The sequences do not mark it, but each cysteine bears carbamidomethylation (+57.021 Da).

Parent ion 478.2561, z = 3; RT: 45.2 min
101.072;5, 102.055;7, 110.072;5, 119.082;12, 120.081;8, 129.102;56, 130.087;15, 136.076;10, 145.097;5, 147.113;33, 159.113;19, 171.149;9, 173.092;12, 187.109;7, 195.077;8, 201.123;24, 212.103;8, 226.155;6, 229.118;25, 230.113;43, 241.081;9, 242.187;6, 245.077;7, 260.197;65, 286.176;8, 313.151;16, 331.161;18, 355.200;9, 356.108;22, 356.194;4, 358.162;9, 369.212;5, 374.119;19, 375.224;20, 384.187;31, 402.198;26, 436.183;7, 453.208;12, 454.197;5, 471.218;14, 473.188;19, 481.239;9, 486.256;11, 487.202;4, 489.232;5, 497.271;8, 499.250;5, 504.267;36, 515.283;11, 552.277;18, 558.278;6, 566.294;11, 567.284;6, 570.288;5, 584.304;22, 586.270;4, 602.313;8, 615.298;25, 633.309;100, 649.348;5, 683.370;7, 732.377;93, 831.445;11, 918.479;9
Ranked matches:
1. TQTAISVVEEDLK (confidence 99%)
Modified residues: none
Calculated monoisotopic mass: 1431.7457 Da
Error: +0.5 ppm
Intensity explained: 81%
Bonds covered: 11 of 12
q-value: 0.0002
Taxon: Homo sapiens
Precursor neutral mass: 1431.746 Da
Order not fixed by the main ion series: T1-Q2
Matched peaks:
101.072  Q immonium
102.055  E immonium
129.102  y1-H2O
130.087  y1-NH3
145.097  internal-TA-CO
147.113  y1
159.113  internal-SV-CO
173.092  internal-TA
187.109  internal-SV
201.123  internal-IS
212.103  b2-H2O
229.118  internal-VE
230.113  b2
242.187  y2-H2O
245.077  internal-ED
260.197  y2
286.176  internal-TAI
313.151  b3-H2O
331.161  b3
356.108  internal-EED-H2O
358.162  internal-VEE
374.119  internal-EED
375.224  y3
384.187  b4-H2O
402.198  b4
473.188  internal-VEED
486.256  y4-H2O
487.202  internal-EEDL
497.271  b5-H2O
504.267  y4
515.283  b5
584.304  b6-H2O
602.313  b6
615.298  y5-H2O
633.309  y5
683.370  b7-H2O
732.377  y6
831.445  y7
918.479  y8

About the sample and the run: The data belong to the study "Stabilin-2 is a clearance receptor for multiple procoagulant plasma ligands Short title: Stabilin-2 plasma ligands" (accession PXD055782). Source species: Homo sapiens. Sample conditions: material: cultured cells incubated with human plasma; treatment: human plasma and biotin (TurboID proximity labeling); extract: streptavidin pull-down of biotinylated proteins. The digesting enzyme was trypsin. Peptides were fragmented with HCD and the spectra were recorded on Q Exactive.